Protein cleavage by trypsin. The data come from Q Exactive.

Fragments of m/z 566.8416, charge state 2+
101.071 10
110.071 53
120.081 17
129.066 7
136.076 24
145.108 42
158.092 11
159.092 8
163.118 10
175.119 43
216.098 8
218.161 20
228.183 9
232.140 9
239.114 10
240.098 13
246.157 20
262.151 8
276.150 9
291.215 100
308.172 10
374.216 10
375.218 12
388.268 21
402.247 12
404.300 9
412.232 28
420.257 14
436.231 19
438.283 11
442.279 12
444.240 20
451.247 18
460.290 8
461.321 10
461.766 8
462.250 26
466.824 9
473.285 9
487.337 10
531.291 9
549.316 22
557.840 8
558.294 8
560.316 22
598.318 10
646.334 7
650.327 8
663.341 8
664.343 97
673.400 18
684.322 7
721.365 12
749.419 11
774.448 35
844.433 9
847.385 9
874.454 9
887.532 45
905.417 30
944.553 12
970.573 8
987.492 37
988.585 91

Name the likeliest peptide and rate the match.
{"[+144.1021]-TLTLSQIGR": "99%"}

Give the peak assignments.
887.532 (y8), 175.119 (y1), 145.108 (intact tag), 774.448 (y7), 560.316 (y5), 246.157 (b1), 218.161 (a1), 673.400 (y6), 442.279 (b3-H2O), 158.092 (y1-NH3), 101.071 (immonium Q), 232.140 (y2), 473.285 (y4), 460.290 (b3), 557.840 (parent-H2O 2+)

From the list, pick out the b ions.
b1 and b3.

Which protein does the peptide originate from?
26S proteasome non-ATPase regulatory subunit 5 (Psmd5, Q8BJY1), residues 101 to 109.

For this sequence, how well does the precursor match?
Error in ppm: -4.2 (calculated m/z 566.8440).